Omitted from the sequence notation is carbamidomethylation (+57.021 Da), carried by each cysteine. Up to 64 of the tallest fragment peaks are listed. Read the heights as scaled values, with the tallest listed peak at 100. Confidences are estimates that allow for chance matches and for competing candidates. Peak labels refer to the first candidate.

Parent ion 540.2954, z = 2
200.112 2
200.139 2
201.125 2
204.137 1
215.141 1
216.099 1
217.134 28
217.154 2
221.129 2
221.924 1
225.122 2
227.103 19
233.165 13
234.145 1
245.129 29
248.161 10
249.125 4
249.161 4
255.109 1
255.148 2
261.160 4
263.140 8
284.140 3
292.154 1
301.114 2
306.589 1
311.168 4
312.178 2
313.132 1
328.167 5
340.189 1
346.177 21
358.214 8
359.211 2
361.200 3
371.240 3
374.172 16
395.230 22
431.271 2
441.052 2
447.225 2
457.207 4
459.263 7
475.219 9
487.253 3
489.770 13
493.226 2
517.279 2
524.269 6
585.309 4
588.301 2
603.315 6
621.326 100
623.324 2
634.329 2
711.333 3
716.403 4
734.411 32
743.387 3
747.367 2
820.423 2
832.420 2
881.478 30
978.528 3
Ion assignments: 217.134 -> internal PF-CO, 221.129 -> internal FT-CO, 227.103 -> internal PE, 233.165 -> internal FL-CO, 245.129 -> internal PF, 248.161 -> y2, 249.125 -> internal FT, 261.160 -> internal FL, 311.168 -> y5^2, 328.167 -> b3-H2O, 340.189 -> internal LPE, 346.177 -> b3, 358.214 -> internal PFL, 374.172 -> internal PEF, 395.230 -> y3, 459.263 -> b4, 475.219 -> internal PEFT, 489.770 -> y8^2, 524.269 -> y4, 603.315 -> y5-H2O, 621.326 -> y5, 716.403 -> y6-H2O, 734.411 -> y6, 832.420 -> b7, 881.478 -> y7, 978.528 -> y8
Ranked matches:
1. TPFLPEFTK, 0.99
Formula: C53H78N10O14
Precursor mass error: +5.9 ppm
Explained intensity: 83%
Bonds covered: 7 of 8
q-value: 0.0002
Organism: Galleria mellonella

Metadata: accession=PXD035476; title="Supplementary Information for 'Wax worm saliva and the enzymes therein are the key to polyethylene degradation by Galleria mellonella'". Origin (species): Galleria mellonella. Experimental condition: material: saliva; time: larva; medium: beeswax. Proteins were proteolysed with trypsin. For these measurements the instrument was Q Exactive HF.